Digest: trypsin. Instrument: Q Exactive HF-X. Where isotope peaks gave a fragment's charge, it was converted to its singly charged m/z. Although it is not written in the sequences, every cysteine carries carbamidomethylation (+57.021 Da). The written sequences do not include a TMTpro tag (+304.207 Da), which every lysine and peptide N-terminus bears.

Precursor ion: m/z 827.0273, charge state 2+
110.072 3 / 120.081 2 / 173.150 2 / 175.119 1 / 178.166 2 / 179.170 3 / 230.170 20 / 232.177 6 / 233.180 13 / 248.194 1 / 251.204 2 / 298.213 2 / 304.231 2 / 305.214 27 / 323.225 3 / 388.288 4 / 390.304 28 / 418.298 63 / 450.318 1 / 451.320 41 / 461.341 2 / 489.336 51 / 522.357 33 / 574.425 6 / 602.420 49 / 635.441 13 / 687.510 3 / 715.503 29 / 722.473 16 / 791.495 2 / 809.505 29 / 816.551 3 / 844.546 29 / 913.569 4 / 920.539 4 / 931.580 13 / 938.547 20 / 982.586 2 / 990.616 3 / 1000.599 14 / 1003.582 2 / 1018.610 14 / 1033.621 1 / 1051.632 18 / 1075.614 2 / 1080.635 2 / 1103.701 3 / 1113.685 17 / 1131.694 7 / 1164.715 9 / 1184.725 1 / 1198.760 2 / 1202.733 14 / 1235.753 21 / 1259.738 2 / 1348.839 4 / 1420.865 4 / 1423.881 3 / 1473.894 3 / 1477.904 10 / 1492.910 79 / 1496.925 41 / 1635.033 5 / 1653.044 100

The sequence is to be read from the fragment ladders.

Precursor (2+) at m/z 827.0273: neutral mass 1652.040 Da.

The y ions, taken from the C-terminus, build up from water plus a proton (19.018):
y1 451.320: +432.302 = K(+304.21)
y2 522.357: +71.037 = A
y3 635.441: +113.084 = L/I
y4 722.473: +87.032 = S
y5 809.505: +87.032 = S
y6 938.547: +129.042 = E
y7 1051.632: +113.085 = L/I
y8 1164.715: +113.083 = L/I
y9 1235.753: +71.038 = A
End of the y ladder to MH+: 417.29 = L/I with the terminal +304.21

Take a proton (1.007) as the start and read the b series from the N-terminus:
b1 418.298: +417.291 = L/I with the terminal +304.21
b2 489.336: +71.038 = A
b3 602.420: +113.084 = L/I
b4 715.503: +113.083 = L/I
b5 844.546: +129.043 = E
b6 931.580: +87.034 = S
b7 1018.610: +87.030 = S
b8 1131.694: +113.084 = L/I
b9 1202.733: +71.039 = A
Taking water and the last b ion from MH+ leaves 432.30 = K(+304.21)

Matched peptide: IALLESSLAK. Calculated mass: 1652.037 Da. These steps cannot tell L from I.

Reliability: very strong
Ion assignments: int ALL (298.213) | intact tag (305.214) | a1 (390.304) | b1 (418.298) | y1 (451.320) | a2 (461.341) | b2 (489.336) | y2 (522.357) | a3 (574.425) | b3 (602.420) | y3 (635.441) | a4 (687.510) | b4 (715.503) | y4 (722.473) | y5-18 (791.495) | y5 (809.505) | a5 (816.551) | b5 (844.546) | b6-18 (913.569) | y6-18 (920.539) | b6 (931.580) | y6 (938.547) | a7 (990.616) | b7-18 (1000.599) | b7 (1018.610) | y7-18 (1033.621) | y7 (1051.632) | a8 (1103.701) | b8-18 (1113.685) | b8 (1131.694) | y8 (1164.715) | b9-18 (1184.725) | b9 (1202.733) | y9 (1235.753) | precursor (1653.044)